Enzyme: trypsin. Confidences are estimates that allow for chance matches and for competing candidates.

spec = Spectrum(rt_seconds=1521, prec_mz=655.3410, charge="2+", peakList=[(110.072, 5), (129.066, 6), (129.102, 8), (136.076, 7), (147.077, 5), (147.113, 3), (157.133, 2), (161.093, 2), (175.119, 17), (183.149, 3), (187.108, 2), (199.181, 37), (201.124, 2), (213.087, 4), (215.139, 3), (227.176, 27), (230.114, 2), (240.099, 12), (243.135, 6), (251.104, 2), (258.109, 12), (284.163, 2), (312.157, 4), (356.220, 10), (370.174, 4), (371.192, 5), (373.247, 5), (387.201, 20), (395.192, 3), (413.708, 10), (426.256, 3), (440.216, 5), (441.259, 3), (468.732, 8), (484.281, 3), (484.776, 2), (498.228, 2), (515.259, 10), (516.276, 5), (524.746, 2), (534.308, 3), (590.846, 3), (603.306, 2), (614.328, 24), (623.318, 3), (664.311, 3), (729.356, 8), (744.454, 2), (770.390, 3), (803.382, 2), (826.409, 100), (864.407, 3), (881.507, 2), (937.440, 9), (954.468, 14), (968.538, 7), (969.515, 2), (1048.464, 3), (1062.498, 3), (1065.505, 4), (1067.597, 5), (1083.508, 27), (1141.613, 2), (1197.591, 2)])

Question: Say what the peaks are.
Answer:
  175.12 y_1
  387.20 y_3
  515.26 y_4
  614.33 y_5
  729.36 y_6
  826.41 y_7
  413.71 y_7++
  954.47 y_8
  1083.51 y_9
  227.18 b_2
  356.22 b_3
  484.28 b_4
  370.17 y_3-NH3
  498.23 y_4-NH3
  937.44 y_8-NH3
  468.73 y_8-H2O++
  1065.51 y_9-H2O
  199.18 a_2
  213.09 int PD
  215.14 int LE-CO
  230.11 int EQ-CO
  240.10 int EQ-H2O
  243.14 int LE
  258.11 int EQ
  312.16 int PDV
  371.19 int LEQ
  440.22 int QPDV

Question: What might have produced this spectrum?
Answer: LLEQPDVQPDR (confident, 99%)

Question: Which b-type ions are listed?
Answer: b2, b3 and b4.